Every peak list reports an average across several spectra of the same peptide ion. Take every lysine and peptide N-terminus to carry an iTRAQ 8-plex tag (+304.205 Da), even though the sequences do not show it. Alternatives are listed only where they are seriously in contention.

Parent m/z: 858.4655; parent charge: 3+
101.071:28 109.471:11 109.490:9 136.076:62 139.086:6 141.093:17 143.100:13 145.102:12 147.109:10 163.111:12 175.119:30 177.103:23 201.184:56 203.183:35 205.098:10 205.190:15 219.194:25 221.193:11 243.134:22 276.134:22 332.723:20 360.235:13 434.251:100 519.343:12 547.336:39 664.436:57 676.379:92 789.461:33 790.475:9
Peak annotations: y1 175.12, y3 664.44, y3++ 332.72, b1 434.25, b2 547.34, b3 676.38, b4 789.46, a2 519.34, GF-CO internal 177.10, GF internal 205.10, LE internal 243.13, FQ internal 276.13, Q immonium 101.07, Y immonium 136.08, b4 isotope 790.48
Putative peptide: ELELAGFQYLGGPDDGKR (high, 90%)
Calculated mass: 2572.3747 Da
Share of listed intensity explained: 69%
Bonds covered: 6 of 17
Order taken from the database: A5-D15, G16-K17

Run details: Sample: Arabidopsis thaliana. Precursors were fragmented using HCD.